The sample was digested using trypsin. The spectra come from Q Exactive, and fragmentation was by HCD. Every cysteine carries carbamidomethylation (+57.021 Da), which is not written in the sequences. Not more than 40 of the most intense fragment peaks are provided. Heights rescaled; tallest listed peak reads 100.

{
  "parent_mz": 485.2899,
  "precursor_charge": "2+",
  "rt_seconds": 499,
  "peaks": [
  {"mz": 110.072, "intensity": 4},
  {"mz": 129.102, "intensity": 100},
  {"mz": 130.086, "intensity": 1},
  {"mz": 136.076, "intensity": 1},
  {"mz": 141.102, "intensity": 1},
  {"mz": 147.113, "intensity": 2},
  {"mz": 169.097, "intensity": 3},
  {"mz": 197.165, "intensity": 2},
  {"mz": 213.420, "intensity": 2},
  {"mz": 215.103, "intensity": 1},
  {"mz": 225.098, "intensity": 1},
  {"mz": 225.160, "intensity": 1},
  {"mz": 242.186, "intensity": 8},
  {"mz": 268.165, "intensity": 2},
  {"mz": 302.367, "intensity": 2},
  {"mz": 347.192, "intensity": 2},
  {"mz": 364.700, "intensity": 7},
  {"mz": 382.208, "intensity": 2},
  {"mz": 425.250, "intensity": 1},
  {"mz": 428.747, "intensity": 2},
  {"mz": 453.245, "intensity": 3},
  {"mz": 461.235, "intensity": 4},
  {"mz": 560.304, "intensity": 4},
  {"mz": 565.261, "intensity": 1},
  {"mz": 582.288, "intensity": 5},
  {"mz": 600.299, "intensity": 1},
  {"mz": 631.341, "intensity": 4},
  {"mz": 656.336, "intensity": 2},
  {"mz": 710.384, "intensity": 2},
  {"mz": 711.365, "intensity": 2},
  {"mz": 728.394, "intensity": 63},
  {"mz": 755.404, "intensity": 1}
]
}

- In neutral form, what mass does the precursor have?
  That works out to 968.565 Da: (m/z − 1.00728) × 2.

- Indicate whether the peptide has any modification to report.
  No.

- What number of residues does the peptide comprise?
  A total of 9 residues.

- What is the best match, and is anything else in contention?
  {"IKPAVNAEK": "99%"}

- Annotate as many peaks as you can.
  * 129.102 = y_1-H2O
* 130.086 = y_1-NH3
* 141.102 = int. PA-CO
* 147.113 = y_1
* 169.097 = int. PA
* 225.160 = b_2-NH3
* 242.186 = b_2
* 268.165 = int. PAV
* 347.192 = y_3
* 364.700 = y_7++
* 382.208 = int. PAVN
* 428.747 = y_8++
* 453.245 = int. PAVNA
* 461.235 = y_4
* 560.304 = y_5
* 582.288 = int. PAVNAE
* 631.341 = y_6
* 710.384 = y_7-H2O
* 711.365 = y_7-NH3
* 728.394 = y_7

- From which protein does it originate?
  SulP family inorganic anion transporter (O6C86_09865, A0AAP3MBR8), residues 667 to 675 (not unique: other genes encoding it, 4).

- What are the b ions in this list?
  b2.

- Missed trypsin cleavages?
  No, none.

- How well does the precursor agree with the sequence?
  The m/z should be 485.2900 in theory, so the error is -0.2 ppm.